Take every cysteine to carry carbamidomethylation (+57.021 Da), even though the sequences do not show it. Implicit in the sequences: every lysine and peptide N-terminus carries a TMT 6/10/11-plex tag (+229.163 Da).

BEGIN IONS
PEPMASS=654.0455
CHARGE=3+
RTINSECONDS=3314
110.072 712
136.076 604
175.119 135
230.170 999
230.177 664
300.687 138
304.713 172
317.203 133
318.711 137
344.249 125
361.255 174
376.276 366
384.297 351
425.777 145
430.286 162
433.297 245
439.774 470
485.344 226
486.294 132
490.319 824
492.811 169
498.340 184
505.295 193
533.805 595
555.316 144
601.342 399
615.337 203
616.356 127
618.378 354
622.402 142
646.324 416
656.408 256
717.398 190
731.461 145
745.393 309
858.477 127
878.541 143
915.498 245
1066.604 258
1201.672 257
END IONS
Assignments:
110.072,H immonium
136.076,Y immonium
230.170,cleaved tag
318.711,b3++
376.276,y1+
433.297,y2+
439.774,b5++
490.319,y3+
505.295,b6++
533.805,b7++
615.337,b8++
618.378,y4+
731.461,y5+
878.541,b5+
1066.604,b7+
Shortlist: {"RHLIEMGYLQGGK": 0.99}
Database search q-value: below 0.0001 | Measured neutral mass: 1959.115 Da

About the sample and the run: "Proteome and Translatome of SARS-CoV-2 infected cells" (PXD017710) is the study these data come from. Sampled organism(s): Homo sapiens. The sample: run type: fraction series; material: cells; fraction: 7. Proteolytic enzyme: trypsin. Setup: Q Exactive HF, HCD.